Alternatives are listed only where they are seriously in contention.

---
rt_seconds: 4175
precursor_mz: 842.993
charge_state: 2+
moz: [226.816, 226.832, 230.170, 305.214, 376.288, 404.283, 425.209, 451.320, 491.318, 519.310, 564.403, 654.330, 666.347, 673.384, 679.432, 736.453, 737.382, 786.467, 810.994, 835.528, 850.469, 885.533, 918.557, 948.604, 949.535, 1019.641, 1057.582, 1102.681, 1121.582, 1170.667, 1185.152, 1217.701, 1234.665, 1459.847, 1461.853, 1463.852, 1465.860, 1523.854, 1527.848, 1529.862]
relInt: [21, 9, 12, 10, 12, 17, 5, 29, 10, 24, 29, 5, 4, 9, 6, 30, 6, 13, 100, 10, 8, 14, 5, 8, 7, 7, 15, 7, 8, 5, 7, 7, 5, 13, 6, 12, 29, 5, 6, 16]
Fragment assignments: {"451.320": "y1 +K[+304.2071]", "564.403": "y2 +I", "679.432": "y3 +D", "736.453": "y4 +G", "835.528": "y5 +V", "948.604": "y6 +L", "1019.641": "y7 +A", "404.283": "b1 +[+304.2071]-V", "519.310": "b2 +D", "666.347": "b3 +M[+15.9949]", "737.382": "b4 +A", "850.469": "b5 +L", "949.535": "b6 +V", "1121.582": "b8 +GD", "1234.665": "b9 +I", "1102.681": "y8-CH4SO", "1217.701": "y9-CH4SO", "673.384": "b4-CH4SO", "786.467": "b5-CH4SO", "885.533": "b6-CH4SO", "1057.582": "b8-CH4SO", "1170.667": "b9-CH4SO", "376.288": "a1", "491.318": "a2", "810.994": "precursor-CH4SO^2+", "305.214": "cleaved tag"}
Leading candidate: [+304.2071]-VDM[+15.9949]ALVGDIK[+304.2071]
Certainty: almost certain
Calculated mass: 1683.9726 Da
Share of listed intensity explained: 73%
Bond coverage: 9 of 9
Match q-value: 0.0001

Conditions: Enzyme used for proteolysis: trypsin. Tandem mass spectra were obtained on Orbitrap Fusion Lumos.